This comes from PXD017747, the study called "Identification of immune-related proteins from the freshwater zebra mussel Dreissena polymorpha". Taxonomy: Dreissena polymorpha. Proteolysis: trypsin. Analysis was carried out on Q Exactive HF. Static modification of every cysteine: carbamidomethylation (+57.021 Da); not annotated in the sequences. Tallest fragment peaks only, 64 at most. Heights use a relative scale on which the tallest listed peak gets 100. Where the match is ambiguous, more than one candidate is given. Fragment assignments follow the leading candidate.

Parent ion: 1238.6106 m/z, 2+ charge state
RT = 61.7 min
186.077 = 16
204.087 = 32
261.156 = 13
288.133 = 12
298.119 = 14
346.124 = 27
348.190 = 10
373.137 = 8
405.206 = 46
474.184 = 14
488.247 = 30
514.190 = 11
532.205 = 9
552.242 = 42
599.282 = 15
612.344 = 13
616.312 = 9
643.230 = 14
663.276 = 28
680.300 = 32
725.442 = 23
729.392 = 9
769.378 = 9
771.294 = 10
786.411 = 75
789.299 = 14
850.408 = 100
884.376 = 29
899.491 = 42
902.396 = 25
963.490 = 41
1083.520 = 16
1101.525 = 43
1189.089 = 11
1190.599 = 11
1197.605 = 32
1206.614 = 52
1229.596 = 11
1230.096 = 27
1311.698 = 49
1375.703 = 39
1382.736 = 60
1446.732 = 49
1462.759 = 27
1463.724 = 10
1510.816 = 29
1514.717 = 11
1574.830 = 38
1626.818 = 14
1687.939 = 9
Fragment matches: {"261.156": "y2+ +NK", "348.190": "y3+ +S", "405.206": "y4+ +G", "552.242": "y5+ +M[Oxidation]", "680.300": "y6+ +Q", "850.408": "y8+ +GL", "963.490": "y9+ +I", "1190.599": "y11+ +NI", "1375.703": "y13+ +GQ", "1446.732": "y14+ +A", "1574.830": "y15+ +K", "1687.939": "y16+ +L", "532.205": "b4+", "789.299": "b6+ +EQ", "902.396": "b7+ +L", "1101.525": "b9+ +KA", "1626.818": "b14+", "488.247": "y5-CH4SO+", "663.276": "y6-NH3+", "729.392": "y7-CH4SO+", "786.411": "y8-CH4SO+", "1311.698": "y13-CH4SO+", "1382.736": "y14-CH4SO+", "899.491": "y17-H2O++", "298.119": "b2-H2O+", "514.190": "b4-H2O+", "643.230": "b5-H2O+", "771.294": "b6-H2O+", "884.376": "b7-H2O+", "1083.520": "b9-H2O+", "288.133": "a2+", "1206.614": "p-CH4SO++", "1229.596": "p-H2O++", "1230.096": "p-NH3++", "346.124": "internal TDE", "373.137": "internal DEQ", "474.184": "internal TDEQ"}
What it could be:
* EWTDEQLKAGQNIIGLQM[Oxidation]GSNK: very high
Modified residues: oxidation on M18; Calculated mass: 2475.2064 Da; Mass error: +0.1 ppm; Bonds covered: 13 of 21; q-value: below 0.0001; Protein: Transgelin (DPMN_050046, A0A9D4CG07); Position in protein: 154-175; Protein's organism: Dreissena polymorpha; Precursor neutral mass: 2475.207 Da